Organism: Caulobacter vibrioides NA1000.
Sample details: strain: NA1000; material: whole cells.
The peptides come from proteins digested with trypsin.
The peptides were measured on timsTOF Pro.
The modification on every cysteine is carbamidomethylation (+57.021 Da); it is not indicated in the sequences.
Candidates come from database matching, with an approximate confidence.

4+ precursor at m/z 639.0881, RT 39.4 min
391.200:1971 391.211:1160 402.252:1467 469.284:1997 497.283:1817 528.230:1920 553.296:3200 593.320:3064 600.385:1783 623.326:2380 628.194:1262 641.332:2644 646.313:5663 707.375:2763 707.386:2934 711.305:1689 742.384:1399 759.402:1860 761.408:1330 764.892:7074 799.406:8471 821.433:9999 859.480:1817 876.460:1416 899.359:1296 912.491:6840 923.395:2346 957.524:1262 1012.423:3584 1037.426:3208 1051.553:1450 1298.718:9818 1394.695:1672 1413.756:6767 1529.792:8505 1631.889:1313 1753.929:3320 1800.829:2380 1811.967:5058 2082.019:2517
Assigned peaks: 600.385 [y5], 593.320 [y10^2], 1298.718 [y11], 1413.756 [y12], 707.375 [y12^2], 764.892 [y13^2], 821.433 [y14^2], 1811.967 [y16], 497.283 [b5], 641.332 [b7], 742.384 [b8], 799.406 [b9], 912.491 [b10], 2082.019 [b20], 623.326 [b7-18], 391.200 [b9-18^2]
Peptide candidates:
  RPGSVGSTGLIDDLRQEGDQIIAR (90%)
PTMs: none
Molecular formula: C106H181N35O38
Theoretical neutral mass: 2552.3307 Da
Precursor mass error: -2.9 ppm
Bond coverage: 11 of 23
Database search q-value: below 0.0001
Protein: Uncharacterized protein (CCNA_03773, A0A0H3CFW6)
Position in protein: 241-264
Measured neutral mass: 2552.323 Da
Order taken from the database: R1-V5, G6-S7, R15-D19, I21-R24